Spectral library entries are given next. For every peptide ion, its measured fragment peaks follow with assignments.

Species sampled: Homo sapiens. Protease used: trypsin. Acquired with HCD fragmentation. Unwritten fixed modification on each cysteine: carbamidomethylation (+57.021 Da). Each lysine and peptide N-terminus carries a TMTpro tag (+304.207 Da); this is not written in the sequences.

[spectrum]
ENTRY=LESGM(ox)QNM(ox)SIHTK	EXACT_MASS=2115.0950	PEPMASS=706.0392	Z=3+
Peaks
175.119 | 112,
212.139 | 47,
227.846 | 50,
230.170 | 129,
233.180 | 64,
239.113 | 53 "int HT",
251.150 | 43 "int IH",
305.214 | 138 "tag ion",
323.224 | 66,
336.212 | 144 "y3-H2O++",
345.217 | 230 "y3++",
388.287 | 48,
390.302 | 67 "a1",
418.297 | 219 "b1",
419.717 | 39,
451.319 | 383 "y1",
461.339 | 38,
540.769 | 56,
547.339 | 241 "b2",
550.287 | 38,
551.364 | 46,
552.366 | 680 "y2",
562.350 | 45,
582.286 | 91,
614.286 | 77,
634.372 | 126 "b3",
656.354 | 66,
657.368 | 87,
663.372 | 418,
671.415 | 108 "y3-H2O",
673.383 | 67 "b4-H2O",
678.701 | 202,
684.370 | 92,
684.704 | 999 "parent-CH4SO+++",
689.424 | 632 "y3",
691.392 | 335 "b4",
700.034 | 65 "parent-H2O+++",
746.434 | 42,
750.873 | 97,
774.429 | 127 "b5-CH4SO",
802.508 | 95 "y4",
817.908 | 39,
833.395 | 38 "b12++",
838.427 | 180 "b5",
889.540 | 118 "y5",
902.489 | 96 "b6-CH4SO",
905.473 | 43,
913.987 | 75,
916.492 | 59,
916.995 | 74,
937.482 | 44,
945.488 | 41,
945.986 | 146,
947.988 | 98,
948.993 | 122,
966.486 | 81 "b6",
972.577 | 50 "y6-CH4SO",
977.985 | 58,
978.484 | 84,
980.989 | 49,
1016.531 | 68 "b7-CH4SO",
1080.528 | 67 "b7",
1250.596 | 69 "b9-CH4SO",
1363.680 | 59 "b10-CH4SO"
Posterior probability: 99%